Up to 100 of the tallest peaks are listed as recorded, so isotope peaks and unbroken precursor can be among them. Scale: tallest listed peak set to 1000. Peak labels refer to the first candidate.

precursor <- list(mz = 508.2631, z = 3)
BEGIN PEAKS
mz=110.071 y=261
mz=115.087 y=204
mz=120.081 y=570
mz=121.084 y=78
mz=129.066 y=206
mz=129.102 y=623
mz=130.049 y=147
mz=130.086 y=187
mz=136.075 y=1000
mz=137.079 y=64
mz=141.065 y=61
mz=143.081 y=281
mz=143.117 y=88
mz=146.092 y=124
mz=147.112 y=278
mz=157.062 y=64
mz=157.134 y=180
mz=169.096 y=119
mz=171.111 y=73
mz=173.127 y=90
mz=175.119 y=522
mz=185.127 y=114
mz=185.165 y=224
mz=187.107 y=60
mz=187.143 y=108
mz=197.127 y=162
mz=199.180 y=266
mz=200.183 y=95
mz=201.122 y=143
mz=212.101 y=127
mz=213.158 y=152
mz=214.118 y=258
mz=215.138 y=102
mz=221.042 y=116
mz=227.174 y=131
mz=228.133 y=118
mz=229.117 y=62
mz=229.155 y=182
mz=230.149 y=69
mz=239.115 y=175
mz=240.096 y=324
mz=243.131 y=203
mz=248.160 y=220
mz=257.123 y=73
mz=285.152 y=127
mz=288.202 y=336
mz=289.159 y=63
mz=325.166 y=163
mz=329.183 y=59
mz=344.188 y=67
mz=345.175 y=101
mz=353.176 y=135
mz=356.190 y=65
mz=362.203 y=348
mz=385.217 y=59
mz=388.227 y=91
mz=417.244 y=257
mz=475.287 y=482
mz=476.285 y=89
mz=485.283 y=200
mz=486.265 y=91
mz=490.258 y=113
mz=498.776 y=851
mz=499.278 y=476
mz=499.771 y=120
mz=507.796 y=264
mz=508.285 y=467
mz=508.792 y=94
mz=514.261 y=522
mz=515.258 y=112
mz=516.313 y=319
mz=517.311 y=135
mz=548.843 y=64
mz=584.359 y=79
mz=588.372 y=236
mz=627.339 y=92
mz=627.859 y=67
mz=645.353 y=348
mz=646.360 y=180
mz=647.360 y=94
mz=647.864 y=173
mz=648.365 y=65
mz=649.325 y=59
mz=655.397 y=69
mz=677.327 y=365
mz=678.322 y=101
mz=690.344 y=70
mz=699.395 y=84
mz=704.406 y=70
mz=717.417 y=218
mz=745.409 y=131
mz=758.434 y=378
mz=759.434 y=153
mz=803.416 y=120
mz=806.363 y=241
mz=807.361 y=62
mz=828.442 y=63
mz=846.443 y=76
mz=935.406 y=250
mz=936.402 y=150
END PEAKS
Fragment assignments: 136.075 (imm(Y)), 129.102 (y1-18), 120.081 (b2-17^2+), 514.261 (b4), 475.287 (y4), 677.327 (b5), 362.203 (y3), 147.112 (y1), 935.406 (b7), 806.363 (b6), 588.372 (y5), 248.160 (y2), 717.417 (y6), 130.086 (y1-17), 936.402 (b7 isotope), 345.175 (y3-17), 486.265 (a4), 699.395 (y6-18), 846.443 (y7), 230.149 (y2-18), 344.188 (y3-18), 137.079 (imm(Y) isotope), 828.442 (y7-18), 807.361 (b6 isotope), 385.217 (b3), 649.325 (a5), 329.183 (internal LNT)
Possible sequences: {"VREEYEEILNTK": 0.99}
Calculated monoisotopic mass: 1521.7675 Da
Intensity explained: 34%
Protein: Akirin-2 (AKIRIN2, Q53H80)
Residues: 163-174
Protein's organism: Homo sapiens
Probably mixed in: QQLEVELR/2 at m/z 507.78, with 175.119 (y1), 257.123 (b2), 288.202 (y2), 417.244 (y3), 516.313 (y4), 645.353 (y5), 758.434 (y6)

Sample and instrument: Species sampled: Homo sapiens. Sample conditions: strain: HEK293; material: cell lysate; extract: GFP-Trap affinity pull-down. Enzyme: trypsin. Which instrument and fragmentation? Q Exactive HF-X and HCD.